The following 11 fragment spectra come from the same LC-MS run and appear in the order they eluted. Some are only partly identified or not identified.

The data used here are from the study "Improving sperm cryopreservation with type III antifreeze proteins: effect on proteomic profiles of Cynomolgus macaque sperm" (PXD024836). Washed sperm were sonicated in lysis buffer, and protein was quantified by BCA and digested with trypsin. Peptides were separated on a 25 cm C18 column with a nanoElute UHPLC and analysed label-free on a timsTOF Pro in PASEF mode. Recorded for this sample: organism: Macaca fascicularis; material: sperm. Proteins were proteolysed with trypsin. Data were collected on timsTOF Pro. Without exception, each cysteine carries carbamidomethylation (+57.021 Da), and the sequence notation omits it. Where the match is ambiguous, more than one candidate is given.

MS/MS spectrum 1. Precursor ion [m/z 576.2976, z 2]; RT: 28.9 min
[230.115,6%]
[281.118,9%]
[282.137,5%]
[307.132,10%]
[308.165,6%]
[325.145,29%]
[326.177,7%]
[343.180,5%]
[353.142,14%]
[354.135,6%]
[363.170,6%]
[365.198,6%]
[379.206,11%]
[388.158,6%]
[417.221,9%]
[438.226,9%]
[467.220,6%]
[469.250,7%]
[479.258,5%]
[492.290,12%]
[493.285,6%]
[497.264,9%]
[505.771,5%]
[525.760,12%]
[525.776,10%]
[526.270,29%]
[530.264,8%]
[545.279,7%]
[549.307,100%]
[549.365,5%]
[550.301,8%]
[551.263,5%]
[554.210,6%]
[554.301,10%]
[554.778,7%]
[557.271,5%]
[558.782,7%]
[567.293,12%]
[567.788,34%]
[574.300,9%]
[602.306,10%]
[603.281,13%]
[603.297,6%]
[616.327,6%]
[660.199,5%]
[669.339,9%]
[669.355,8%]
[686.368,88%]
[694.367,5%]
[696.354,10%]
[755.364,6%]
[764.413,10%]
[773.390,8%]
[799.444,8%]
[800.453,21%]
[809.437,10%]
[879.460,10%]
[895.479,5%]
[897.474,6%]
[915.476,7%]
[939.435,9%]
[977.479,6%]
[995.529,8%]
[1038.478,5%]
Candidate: TGPN[Ammonia-loss]LHGLFGR
Certainty: moderate
Peak annotations: y5 549.307, y6 686.368, precursor-NH3^2+ 567.788, b4 353.142, b6 603.281, precursor-H2O^2+ 567.293, y4 492.290, y3 379.206, y10^2+ 525.776, y9^2+ 497.264, y6-NH3 669.339, y7 799.444, b8 773.390, b10 977.479, b8-H2O 755.364

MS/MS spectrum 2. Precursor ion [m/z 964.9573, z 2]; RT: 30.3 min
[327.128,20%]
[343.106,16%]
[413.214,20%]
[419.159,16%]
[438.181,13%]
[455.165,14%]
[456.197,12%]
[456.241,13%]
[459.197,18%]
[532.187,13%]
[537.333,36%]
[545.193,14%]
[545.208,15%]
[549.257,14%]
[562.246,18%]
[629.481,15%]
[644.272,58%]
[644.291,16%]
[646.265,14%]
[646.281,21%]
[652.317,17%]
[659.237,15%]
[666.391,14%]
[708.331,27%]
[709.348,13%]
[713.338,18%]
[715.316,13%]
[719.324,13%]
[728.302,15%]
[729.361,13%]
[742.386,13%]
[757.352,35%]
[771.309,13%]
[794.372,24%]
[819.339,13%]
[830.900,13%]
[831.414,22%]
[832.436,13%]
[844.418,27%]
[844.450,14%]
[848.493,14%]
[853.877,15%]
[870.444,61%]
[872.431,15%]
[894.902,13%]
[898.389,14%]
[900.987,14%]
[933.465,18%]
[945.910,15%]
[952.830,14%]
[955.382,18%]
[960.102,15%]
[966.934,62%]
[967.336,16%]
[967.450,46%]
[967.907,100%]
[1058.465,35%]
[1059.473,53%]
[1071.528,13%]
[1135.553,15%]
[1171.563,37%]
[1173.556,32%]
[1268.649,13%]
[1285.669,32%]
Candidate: ANQCAVLIYTSGTTGM[Oxidation]PK picked at isotope +1
Certainty: weak
Peak annotations: b8 870.444, y10 M+1 1059.473, y11 1171.563, b7 757.352, y10 1058.465, y8 794.372, y9-CH4SO 831.414, b6 644.291, b5 545.208, y5 549.257, a7 729.361

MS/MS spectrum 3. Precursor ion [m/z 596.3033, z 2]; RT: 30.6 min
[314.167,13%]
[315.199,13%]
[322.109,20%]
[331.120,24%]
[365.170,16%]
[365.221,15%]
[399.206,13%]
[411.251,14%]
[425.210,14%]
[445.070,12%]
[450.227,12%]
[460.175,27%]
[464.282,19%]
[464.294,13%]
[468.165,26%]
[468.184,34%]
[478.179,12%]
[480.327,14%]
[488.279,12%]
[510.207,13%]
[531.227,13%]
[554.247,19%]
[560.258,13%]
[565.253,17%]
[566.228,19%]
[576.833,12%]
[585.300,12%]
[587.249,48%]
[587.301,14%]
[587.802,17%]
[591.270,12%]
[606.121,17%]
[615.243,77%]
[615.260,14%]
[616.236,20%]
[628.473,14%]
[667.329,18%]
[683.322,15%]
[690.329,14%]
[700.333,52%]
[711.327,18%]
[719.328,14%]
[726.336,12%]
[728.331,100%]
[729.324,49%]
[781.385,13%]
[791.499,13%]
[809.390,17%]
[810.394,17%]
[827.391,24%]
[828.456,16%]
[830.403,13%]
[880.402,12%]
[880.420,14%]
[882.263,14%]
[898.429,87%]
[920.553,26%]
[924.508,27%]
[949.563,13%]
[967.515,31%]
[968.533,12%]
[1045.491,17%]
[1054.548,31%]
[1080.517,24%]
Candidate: HSDQFLVAFK
Certainty: very strong
Explained intensity: 44%
Bond coverage: 8 of 9
Peak annotations: b6 728.331, b8 898.429, a6 700.333, a5 587.249, b4 468.184, y8 967.515, y9 1054.548, b7 827.391, int. SDQ 331.120, b3-H2O 322.109, y4 464.282, b7-NH3 810.394, precursor-NH3^2+ 587.802, b9 1045.491, b7-H2O 809.390, y3 365.221, b5 615.260, b8-H2O 880.420, precursor-H2O^2+ 587.301, int. QFLV 488.279

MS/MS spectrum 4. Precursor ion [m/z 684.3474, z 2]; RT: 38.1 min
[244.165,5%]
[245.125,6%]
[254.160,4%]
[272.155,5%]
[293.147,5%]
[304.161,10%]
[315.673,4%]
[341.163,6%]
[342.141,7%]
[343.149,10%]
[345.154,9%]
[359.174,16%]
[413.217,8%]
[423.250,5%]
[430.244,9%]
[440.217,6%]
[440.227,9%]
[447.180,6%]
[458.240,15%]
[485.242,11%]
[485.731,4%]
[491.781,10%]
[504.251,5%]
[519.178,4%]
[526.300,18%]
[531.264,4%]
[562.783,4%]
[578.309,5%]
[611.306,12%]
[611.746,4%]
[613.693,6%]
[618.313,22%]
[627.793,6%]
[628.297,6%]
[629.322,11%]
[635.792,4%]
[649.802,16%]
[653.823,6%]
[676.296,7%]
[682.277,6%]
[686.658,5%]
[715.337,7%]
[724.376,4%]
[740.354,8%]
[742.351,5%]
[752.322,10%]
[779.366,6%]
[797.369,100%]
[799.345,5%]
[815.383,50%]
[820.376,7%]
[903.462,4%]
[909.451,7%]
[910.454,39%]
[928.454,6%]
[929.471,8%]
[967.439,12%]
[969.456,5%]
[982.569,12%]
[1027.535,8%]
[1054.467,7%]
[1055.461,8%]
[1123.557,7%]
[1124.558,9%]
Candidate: no confident match

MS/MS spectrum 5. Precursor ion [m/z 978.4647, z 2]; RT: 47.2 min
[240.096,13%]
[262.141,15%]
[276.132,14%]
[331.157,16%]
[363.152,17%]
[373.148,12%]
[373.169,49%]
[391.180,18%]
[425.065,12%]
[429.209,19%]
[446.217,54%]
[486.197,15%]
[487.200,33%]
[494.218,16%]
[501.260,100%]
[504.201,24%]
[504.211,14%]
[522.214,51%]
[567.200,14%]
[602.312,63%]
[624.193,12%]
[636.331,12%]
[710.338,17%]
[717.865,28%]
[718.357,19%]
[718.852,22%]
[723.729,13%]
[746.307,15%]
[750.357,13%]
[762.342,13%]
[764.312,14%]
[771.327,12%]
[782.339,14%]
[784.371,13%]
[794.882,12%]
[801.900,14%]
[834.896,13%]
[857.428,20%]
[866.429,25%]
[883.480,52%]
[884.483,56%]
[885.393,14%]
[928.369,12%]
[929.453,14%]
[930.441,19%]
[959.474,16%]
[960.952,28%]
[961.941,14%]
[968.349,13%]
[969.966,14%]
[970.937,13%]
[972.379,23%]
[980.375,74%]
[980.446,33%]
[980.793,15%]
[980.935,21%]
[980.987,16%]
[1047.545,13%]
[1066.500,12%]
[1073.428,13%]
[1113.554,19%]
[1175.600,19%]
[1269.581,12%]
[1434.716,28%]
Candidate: TTSTMPYQYPALTPEQK
Certainty: strong
Explained intensity: 36%
Bond coverage: 6 of 16
Peak annotations: y4 501.260, y5 602.312, y8 M+1 884.483, y8 883.480, b5 522.214, b4-H2O 373.169, y12 1434.716, y12^2+ 717.865, b4 391.180, a3 262.141, b7 782.339, b5-H2O 504.211, b7-H2O 764.312, precursor-NH3^2+ 969.966

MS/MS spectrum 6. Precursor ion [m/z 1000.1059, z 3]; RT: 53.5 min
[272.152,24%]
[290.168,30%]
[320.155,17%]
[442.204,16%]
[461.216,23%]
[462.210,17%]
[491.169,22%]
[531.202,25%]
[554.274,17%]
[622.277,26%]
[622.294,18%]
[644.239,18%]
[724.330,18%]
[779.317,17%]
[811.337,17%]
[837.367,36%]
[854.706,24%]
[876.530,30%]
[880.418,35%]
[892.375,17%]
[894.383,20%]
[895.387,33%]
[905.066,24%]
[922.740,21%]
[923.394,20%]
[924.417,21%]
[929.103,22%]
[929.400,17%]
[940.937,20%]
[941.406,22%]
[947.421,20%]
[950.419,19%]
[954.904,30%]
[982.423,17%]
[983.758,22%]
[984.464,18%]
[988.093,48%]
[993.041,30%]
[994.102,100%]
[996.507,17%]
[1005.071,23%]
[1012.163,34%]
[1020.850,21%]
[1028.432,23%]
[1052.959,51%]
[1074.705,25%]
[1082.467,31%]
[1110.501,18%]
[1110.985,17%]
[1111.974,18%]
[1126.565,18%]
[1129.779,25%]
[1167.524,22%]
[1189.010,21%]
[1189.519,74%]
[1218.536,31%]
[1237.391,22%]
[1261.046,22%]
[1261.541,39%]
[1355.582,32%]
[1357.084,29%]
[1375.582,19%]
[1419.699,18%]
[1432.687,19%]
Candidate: KEAESCDCLQGFQLTHSLGGGTGSGMGTL
Certainty: weak
Peak annotations: precursor-H2O^3+ 994.102, b18^2+ 1052.959, b24^2+ M+1 1261.541, y10 837.367, y19-H2O^2+ 880.418, y24-H2O^2+ 1218.536, y3 290.168, y7 622.277, y3-H2O 272.152, b24^2+ 1261.046, b22^2+ 1189.010, y11 894.383

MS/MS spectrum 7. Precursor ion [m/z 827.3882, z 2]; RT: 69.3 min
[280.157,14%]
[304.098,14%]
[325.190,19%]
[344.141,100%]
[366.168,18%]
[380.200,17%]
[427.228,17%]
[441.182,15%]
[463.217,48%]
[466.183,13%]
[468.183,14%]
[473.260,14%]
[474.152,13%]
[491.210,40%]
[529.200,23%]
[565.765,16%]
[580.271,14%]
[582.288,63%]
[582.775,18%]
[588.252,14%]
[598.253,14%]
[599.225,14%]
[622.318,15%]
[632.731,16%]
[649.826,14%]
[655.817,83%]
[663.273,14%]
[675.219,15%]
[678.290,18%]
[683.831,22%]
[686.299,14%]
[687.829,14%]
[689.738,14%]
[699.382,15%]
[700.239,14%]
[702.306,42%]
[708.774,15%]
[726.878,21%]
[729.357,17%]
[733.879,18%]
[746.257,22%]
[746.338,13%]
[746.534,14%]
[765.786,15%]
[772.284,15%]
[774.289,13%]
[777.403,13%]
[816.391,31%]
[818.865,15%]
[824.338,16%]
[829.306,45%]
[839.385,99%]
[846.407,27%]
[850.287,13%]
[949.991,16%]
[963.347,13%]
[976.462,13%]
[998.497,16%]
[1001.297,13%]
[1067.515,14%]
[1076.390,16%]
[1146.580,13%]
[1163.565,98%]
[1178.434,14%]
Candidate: DLDFPNLPYLM[Oxidation]DGK
Certainty: weak
Peak annotations: b3 344.141, y7 839.385, y10 1163.565, y11^2+ 655.817, y10^2+ 582.288, a4 463.217, b6 702.306, b4 491.210, precursor-NH3^2+ 818.865, b5 588.252, y4 466.183

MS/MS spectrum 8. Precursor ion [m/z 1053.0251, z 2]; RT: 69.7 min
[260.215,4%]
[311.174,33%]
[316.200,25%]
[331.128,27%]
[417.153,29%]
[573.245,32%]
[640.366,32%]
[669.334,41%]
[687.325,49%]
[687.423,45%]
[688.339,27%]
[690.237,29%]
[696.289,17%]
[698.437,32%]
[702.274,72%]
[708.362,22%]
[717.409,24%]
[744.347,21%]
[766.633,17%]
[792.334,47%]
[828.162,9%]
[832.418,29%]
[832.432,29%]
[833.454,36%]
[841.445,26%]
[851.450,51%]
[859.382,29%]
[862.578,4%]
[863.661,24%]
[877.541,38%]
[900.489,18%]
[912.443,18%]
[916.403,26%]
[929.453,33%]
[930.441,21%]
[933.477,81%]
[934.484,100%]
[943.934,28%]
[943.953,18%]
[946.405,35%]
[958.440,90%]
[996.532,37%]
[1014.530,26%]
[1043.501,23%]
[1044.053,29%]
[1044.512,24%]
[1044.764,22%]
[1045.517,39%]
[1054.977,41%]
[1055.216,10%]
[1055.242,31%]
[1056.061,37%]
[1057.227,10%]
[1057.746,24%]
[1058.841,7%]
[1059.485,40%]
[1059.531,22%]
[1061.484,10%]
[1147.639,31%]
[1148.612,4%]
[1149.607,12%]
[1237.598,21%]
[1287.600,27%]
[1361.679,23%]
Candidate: no peptide assigned

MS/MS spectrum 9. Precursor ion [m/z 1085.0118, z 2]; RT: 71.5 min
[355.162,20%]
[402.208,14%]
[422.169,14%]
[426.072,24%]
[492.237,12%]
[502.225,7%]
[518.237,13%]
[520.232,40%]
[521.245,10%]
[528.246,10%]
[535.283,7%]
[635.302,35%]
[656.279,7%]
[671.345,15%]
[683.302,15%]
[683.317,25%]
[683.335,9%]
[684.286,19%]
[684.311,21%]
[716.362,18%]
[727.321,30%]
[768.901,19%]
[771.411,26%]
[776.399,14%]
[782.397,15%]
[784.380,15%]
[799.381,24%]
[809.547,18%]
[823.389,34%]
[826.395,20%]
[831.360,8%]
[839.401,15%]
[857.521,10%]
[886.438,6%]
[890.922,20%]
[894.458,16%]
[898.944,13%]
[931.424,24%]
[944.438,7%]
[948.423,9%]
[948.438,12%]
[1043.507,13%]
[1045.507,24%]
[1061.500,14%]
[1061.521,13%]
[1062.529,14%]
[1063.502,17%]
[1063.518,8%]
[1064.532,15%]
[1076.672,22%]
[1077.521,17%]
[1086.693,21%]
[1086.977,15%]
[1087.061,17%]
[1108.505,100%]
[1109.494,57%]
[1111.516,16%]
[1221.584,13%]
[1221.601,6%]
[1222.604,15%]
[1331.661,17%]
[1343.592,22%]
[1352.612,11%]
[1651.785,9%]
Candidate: VEGSFPVTMLPGDGVGPELMH
Certainty: strong
Explained intensity: 28%
Bond coverage: 9 of 20
Peak annotations: y11 1108.505, b5 520.232, y6 683.317, b4-H2O 355.162, b7 716.362, y7 782.397, y8 839.401, b10 M+1 1062.529, b10 1061.521, b10-H2O 1043.507, y17^2+ 898.944, b9 948.438, y13 1352.612, b5-H2O 502.225, y12 1221.601

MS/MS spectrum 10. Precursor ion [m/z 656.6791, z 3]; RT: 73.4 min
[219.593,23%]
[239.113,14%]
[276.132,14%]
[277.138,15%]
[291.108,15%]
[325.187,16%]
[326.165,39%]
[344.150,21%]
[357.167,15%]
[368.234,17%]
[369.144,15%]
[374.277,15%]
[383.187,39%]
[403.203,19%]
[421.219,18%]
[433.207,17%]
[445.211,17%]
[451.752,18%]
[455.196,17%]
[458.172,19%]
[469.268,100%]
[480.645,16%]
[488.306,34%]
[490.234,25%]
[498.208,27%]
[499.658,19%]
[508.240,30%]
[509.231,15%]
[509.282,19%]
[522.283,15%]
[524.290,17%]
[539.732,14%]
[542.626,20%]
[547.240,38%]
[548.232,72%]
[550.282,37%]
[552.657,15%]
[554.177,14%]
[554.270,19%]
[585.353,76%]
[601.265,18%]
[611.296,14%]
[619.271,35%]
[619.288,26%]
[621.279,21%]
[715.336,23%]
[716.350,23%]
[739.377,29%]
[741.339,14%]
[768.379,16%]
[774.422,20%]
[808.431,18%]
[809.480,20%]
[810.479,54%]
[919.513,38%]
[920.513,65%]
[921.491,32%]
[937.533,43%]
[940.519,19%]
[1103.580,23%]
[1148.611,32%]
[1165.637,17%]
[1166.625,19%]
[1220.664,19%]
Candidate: QFQSQLADLQQ[Ammonia-loss]LPDILK
Certainty: weak
Runners-up: QFQSQLADLQ[Ammonia-loss]QLPDILK - very weak
Localization is not certain.
Peak annotations (top candidate): y8^2+ 469.268, y5 585.353, y16^2+ 920.513, y8 937.533, y8-H2O 919.513, y4 488.306, y10-NH3 1148.611, b5 619.288, b6-NH3 715.336, y7 809.480, y14-NH3^2+ 774.422, b5-H2O 601.265, y10 1165.637, b2 276.132

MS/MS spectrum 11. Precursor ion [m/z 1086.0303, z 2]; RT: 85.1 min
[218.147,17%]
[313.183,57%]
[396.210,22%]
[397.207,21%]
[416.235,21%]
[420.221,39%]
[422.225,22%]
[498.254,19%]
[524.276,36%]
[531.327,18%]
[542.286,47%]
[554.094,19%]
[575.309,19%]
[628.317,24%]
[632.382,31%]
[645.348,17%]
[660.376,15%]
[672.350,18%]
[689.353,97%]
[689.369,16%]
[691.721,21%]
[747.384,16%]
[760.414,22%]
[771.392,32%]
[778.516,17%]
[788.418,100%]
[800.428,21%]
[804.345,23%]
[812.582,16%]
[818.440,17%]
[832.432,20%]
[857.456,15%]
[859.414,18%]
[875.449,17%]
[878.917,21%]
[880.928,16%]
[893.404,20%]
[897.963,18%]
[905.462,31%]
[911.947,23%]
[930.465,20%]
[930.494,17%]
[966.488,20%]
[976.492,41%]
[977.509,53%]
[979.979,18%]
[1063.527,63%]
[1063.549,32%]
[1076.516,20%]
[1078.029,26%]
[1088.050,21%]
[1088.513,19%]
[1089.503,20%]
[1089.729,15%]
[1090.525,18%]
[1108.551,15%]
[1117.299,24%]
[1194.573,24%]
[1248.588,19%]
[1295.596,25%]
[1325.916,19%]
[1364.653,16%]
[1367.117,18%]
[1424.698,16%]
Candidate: NVVTQFVSTMSASADVLAMAK picked at isotope +1
Certainty: very strong
Explained intensity: 47%
Bond coverage: 13 of 20
Peak annotations: b7 788.418, b6 689.353, y11 1063.527, b3 313.183, b5 542.286, b9 976.492, y4 420.221, b5-H2O 524.276, b7-NH3 771.392, y9 905.462, y13 1295.596, b11 1194.573, y17^2+ 878.917, b4-NH3 397.207, y8-H2O 800.428, precursor-H2O^2+ 1076.516, b12-NH3 1248.588, y8 818.440, b8 875.449, y2 218.147, y14-H2O 1364.653